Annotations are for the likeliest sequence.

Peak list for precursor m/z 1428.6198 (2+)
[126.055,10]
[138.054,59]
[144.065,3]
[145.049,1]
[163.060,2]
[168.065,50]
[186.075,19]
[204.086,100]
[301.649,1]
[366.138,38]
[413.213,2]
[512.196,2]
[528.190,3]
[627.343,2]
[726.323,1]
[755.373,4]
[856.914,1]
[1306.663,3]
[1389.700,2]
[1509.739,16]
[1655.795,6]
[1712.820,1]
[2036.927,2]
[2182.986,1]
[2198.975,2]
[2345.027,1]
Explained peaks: 413.213 (y3 +HEK), 627.343 (y5 +TI), 138.054 (ox HexNAc fragment), 144.065 (ox HexNAc fragment), 168.065 (ox HexNAc-2H2O), 186.075 (ox HexNAc-H2O), 204.086 (ox HexNAc), 366.138 (ox HexHexNAc), 512.196 (ox HexHexNAcFuc), 528.190 (ox Hex2HexNAc), 755.373 (Y1++), 856.914 (Y2++), 1306.663 (Y0), 1509.739 (Y1), 1655.795 (Y1+Fuc), 1712.820 (Y2), 2036.927 (Y4), 2198.975 (Y5)
Best candidate: TYNTSITIHEK carrying about 1550 Da of N-glycan of unsettled composition [probable]
Measured neutral mass: 2855.225 Da

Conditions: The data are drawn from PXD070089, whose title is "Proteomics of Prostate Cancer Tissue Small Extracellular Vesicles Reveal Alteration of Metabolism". Sample: Mus musculus. The study compares the proteome of small extracellular vesicles isolated from orthotopic prostate tumours in nude mice with those from normal prostate tissue, to find metabolic changes linked to prostate cancer. Tumours came from implanted luciferase-labelled prostate cancer cells, and tissues were harvested after four weeks. Conditions of this sample: material: prostate tissue small extracellular vesicles; extract: ultracentrifugation with iodixanol density cushion. Cleavage enzyme: trypsin. Run on Q Exactive HF, fragmented with HCD.